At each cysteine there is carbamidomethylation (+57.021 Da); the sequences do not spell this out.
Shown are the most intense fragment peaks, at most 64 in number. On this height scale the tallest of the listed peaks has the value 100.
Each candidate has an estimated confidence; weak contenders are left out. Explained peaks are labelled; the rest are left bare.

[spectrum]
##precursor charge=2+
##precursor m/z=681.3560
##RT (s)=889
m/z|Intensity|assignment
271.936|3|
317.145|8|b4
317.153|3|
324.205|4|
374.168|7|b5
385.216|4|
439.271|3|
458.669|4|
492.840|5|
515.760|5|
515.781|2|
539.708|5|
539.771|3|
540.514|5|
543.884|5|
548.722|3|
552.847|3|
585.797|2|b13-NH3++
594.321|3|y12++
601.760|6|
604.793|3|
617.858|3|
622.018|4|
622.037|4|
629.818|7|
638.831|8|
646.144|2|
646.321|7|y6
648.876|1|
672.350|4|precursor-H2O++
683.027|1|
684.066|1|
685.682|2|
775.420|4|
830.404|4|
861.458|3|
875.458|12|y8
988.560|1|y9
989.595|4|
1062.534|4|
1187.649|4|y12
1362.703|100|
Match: SSAAGITKGDDLAR
Certainty: 65%
Competing matches: something unlisted 35%

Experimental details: organism=Caulobacter vibrioides NA1000. Sample conditions: strain: NA1000; medium: PYE. The enzyme used for digestion was trypsin. Instrument used: timsTOF Pro.